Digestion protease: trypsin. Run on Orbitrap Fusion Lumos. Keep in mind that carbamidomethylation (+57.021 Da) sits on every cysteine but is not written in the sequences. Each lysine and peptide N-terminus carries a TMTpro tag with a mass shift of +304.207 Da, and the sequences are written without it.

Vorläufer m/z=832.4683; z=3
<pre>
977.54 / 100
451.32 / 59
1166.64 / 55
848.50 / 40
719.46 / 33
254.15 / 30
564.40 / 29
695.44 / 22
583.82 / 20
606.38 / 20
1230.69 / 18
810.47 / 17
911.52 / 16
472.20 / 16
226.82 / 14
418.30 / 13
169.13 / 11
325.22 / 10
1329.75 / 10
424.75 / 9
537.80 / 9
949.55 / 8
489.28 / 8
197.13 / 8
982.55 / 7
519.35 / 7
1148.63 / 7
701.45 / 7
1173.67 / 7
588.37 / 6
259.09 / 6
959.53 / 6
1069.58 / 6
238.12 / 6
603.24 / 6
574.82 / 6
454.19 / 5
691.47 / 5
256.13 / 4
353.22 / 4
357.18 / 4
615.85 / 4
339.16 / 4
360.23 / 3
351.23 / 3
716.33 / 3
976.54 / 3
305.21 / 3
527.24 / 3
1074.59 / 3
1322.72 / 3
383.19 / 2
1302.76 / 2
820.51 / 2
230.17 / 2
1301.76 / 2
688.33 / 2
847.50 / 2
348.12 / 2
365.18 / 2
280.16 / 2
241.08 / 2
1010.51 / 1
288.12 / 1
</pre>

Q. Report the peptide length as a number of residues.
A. 18 residues.

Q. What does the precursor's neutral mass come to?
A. 2494.383 Da, from (m/z − 1.00728) × 3.

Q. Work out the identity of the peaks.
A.
PV-CO internal	169.13
PV internal	197.13
PSA-H2O internal	238.12
EE-H2O internal	241.08
PVG internal	254.15
PSA internal	256.13
EE internal	259.09
ATD internal	288.12
intact tag	305.21
TDM internal	348.12
PVGV internal	353.22
PSAT internal	357.18
EPVG internal	383.19
b1	418.30
y1	451.32
PSATD internal	472.20
b2	519.35
y2	564.40
y8-H2O^2	574.82
y8^2	583.82
b3-H2O	588.37
PSATDM internal	603.24
b3	606.38
a4	691.47
y3	695.44
b4-H2O	701.45
b4	719.46
y4	810.47
a5	820.51
b5	848.50
y5	911.52
a6	949.55
b6-H2O	959.53
b6	977.54
y6	982.55
y7	1069.58
b7	1074.59
y8-H2O	1148.63
y8	1166.64
b8	1173.67
b9	1230.69
a10	1301.76
a10 13C	1302.76
y10	1322.72
b10	1329.75

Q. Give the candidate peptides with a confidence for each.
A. LTSIEEPVGVPSATDMIK [99%]

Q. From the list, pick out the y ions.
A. y1, y2, y3, y4, y5, y6, y7, y8 and y10.